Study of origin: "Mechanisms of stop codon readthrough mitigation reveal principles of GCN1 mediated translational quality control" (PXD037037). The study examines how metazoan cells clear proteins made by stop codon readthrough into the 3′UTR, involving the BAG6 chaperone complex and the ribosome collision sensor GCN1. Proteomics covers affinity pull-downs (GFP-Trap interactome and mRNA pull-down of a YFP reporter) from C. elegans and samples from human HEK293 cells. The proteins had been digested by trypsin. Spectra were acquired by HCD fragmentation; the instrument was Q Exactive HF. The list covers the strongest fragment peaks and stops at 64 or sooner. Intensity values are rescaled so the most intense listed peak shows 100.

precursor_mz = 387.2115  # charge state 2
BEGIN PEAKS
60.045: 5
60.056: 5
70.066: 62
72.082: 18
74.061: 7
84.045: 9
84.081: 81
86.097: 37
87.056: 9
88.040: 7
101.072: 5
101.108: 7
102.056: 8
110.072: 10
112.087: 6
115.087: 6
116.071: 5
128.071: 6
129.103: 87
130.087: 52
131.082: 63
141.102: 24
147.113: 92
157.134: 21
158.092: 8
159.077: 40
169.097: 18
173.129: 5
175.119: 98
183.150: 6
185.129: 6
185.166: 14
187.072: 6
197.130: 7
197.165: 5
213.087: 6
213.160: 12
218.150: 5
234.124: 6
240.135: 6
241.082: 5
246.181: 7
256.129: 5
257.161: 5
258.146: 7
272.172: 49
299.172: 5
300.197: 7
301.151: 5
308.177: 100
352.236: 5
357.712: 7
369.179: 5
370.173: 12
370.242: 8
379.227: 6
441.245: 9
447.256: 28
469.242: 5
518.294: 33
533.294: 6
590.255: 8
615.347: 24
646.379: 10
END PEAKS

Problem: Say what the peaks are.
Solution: y1 +K (147.113); y2 +V (246.181); y5 +SGG (447.256); y6 +A (518.294); y7 +P (615.347); y7^2 (308.177); b2 +SA (159.077); b3 +P (256.129); y1-18 (129.103); y1-17 (130.087); y7-18^2 (299.172); a1 (60.045); a2 (131.082); internal AP-28 (141.102); internal AP (169.097); internal APA (240.135); internal SGGV (301.151); internal PASGG (370.173); internal PASGGV (469.242); P immonium (70.066); V immonium (72.082); K-17 immonium (84.081); K immonium (101.108)

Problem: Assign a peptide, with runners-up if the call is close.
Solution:
* SAPASGGVK (very likely)

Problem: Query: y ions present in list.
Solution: y1, y2, y5, y6 and y7.